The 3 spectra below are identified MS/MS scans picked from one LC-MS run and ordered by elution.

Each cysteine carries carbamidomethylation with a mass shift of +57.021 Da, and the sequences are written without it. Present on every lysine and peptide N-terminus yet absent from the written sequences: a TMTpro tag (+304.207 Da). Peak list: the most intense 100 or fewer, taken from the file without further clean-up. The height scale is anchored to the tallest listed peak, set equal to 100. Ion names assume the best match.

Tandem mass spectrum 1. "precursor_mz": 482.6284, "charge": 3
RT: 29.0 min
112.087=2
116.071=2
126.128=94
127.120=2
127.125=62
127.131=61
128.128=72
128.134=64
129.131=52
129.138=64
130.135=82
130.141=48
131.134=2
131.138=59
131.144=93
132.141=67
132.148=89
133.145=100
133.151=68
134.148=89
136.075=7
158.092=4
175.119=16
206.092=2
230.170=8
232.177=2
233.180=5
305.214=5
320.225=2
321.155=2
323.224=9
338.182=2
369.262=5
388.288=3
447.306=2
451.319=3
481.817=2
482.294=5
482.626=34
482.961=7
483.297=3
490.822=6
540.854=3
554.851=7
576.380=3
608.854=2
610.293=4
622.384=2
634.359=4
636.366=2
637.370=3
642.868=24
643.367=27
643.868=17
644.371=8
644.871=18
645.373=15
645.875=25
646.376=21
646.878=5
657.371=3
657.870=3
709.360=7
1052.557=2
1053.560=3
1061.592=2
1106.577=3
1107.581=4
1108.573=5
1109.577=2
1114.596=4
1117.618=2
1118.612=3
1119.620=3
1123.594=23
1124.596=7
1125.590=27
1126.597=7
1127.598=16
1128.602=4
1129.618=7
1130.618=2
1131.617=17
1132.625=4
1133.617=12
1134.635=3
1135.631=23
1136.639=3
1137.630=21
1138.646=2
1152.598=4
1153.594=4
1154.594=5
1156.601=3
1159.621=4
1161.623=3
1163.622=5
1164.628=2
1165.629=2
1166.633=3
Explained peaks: imm. R-NH3 at 112.087, reporter ion at 126.128, reporter ion at 127.120, reporter ion at 127.125, reporter ion at 127.131, reporter ion at 128.128, reporter ion at 128.134, reporter ion at 129.131, reporter ion at 129.138, reporter ion at 130.135, reporter ion at 130.141, reporter ion at 131.134, reporter ion at 131.138, reporter ion at 131.144, reporter ion at 132.141, reporter ion at 132.148, reporter ion at 133.145, reporter ion at 133.151, reporter ion at 134.148, imm. Y at 136.075, y1-NH3 at 158.092, y1 at 175.119, intact tag at 305.214, y2-NH3 at 321.155, y2 at 338.182, b1 2+ at 369.262, b3 2+ at 447.306, precursor 3+ at 482.626, precursor 3+ isotope at 482.961, precursor 3+ 2nd isotope at 483.297, b4 2+ at 490.822, b5 2+ at 554.851, y5 at 610.293, y6 at 709.360
Interpretation: KVGSQYR (prob. 90%)

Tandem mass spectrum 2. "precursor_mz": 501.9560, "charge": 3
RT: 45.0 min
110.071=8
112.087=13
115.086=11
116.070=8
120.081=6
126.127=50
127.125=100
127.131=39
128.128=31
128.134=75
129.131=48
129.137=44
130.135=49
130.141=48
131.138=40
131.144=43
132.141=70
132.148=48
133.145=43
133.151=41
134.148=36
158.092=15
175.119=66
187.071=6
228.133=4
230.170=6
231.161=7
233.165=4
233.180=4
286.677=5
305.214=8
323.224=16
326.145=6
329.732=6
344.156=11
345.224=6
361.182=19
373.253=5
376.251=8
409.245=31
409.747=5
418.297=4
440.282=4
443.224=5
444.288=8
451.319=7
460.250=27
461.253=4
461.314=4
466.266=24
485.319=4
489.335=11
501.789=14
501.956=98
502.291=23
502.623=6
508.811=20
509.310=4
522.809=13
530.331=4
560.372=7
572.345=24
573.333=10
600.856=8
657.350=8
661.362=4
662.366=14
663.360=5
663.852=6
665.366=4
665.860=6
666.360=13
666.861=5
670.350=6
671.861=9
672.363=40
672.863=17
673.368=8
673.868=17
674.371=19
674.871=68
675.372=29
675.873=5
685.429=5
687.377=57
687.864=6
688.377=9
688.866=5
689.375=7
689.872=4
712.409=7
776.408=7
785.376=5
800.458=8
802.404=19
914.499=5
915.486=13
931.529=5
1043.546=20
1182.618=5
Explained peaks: imm. R-NH3 at 112.087, reporter ion at 126.127, reporter ion at 127.125, reporter ion at 127.131, reporter ion at 128.128, reporter ion at 128.134, reporter ion at 129.131, reporter ion at 129.137, reporter ion at 130.135, reporter ion at 130.141, reporter ion at 131.138, reporter ion at 131.144, reporter ion at 132.141, reporter ion at 132.148, reporter ion at 133.145, reporter ion at 133.151, reporter ion at 134.148, y1-NH3 at 158.092, y1 at 175.119, GE internal at 187.071, NI internal at 228.133, b1 2+ at 231.161, b2-NH3 2+ at 286.677, intact tag at 305.214, y3-NH3 at 344.156, y3 at 361.182, b4 2+ at 409.245, b4 2+ isotope at 409.747, y4-NH3 at 443.224, y4 at 460.250, y4 isotope at 461.253, b1 at 461.314, b5 2+ at 466.266, precursor 3+ at 501.956, precursor 3+ isotope at 502.291, precursor 3+ 2nd isotope at 502.623, b6 2+ at 522.809, b7 2+ at 572.345, y5 at 573.333, b8 2+ at 600.856, y6-NH3 at 670.350, b3-NH3 at 685.429, y6 at 687.377, y6 isotope at 688.377, y6 2nd isotope at 689.375, y7-NH3 at 785.376, b4-NH3 at 800.458, y7 at 802.404, b5-NH3 at 914.499, y8 at 915.486, b5 at 931.529, y9 at 1043.546
Interpretation: RQLDNIVGER (prob. 99%)

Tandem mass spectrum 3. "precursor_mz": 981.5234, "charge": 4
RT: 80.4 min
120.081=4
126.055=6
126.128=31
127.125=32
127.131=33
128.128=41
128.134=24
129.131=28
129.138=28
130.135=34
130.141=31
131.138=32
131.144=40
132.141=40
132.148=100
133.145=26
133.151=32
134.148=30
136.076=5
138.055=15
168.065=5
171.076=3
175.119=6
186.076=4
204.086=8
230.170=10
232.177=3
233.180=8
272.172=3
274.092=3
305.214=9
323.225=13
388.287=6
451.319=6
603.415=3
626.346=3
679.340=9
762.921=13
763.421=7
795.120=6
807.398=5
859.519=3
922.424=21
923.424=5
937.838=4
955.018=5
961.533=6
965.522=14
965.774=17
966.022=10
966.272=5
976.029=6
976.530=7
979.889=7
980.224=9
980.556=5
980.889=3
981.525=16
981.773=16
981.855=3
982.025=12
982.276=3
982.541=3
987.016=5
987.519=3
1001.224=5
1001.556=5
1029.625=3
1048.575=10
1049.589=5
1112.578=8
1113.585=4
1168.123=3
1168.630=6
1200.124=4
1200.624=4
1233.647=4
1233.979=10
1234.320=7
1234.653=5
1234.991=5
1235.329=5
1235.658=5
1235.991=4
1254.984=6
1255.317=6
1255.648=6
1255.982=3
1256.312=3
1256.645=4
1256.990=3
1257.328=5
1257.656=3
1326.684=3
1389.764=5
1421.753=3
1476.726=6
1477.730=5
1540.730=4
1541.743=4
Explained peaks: reporter ion at 126.128, reporter ion at 127.125, reporter ion at 127.131, reporter ion at 128.128, reporter ion at 128.134, reporter ion at 129.131, reporter ion at 129.138, reporter ion at 130.135, reporter ion at 130.141, reporter ion at 131.138, reporter ion at 131.144, reporter ion at 132.141, reporter ion at 132.148, reporter ion at 133.145, reporter ion at 133.151, reporter ion at 134.148, y1 at 175.119, y2 at 272.172, intact tag at 305.214, GLK internal at 603.415, b4 at 679.340, b9 2+ at 762.921, b9 2+ isotope at 763.421, b14 3+ at 795.120, b5 at 807.398, PTIDK internal at 859.519, b6 at 922.424, b6 isotope at 923.424, y15-CH4SO 2+ at 955.018, precursor-CH4SO 4+ at 965.522, precursor-CH4SO 4+ isotope at 965.774, precursor-CH4SO 4+ 2nd isotope at 966.022, precursor-CH4SO 4+ 3rd isotope at 966.272, b13 2+ at 976.029, b13 2+ isotope at 976.530, precursor 4+ at 981.525, precursor 4+ isotope at 981.773, precursor 4+ 2nd isotope at 982.025, precursor 4+ 3rd isotope at 982.276, y15 2+ at 987.016, y15 2+ isotope at 987.519, y22 3+ at 1001.224, y22 3+ isotope at 1001.556, y10-CH4SO at 1048.575, y10 at 1112.578, y10 isotope at 1113.585, y19-CH4SO 2+ at 1168.123, y19-CH4SO 2+ isotope at 1168.630, y19 2+ at 1200.124, y19 2+ isotope at 1200.624, y14-CH4SO at 1476.726, y14-CH4SO isotope at 1477.730, y14 at 1540.730, y14 isotope at 1541.743
Interpretation: GMADQDGLKPTIDKPSEDSPPLEM(+15.99)LGPR (prob. 99%)

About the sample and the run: The sample derives from Homo sapiens. The protein sample was treated with trypsin for digestion. The spectra come from Orbitrap Exploris 480, and fragmentation was by HCD.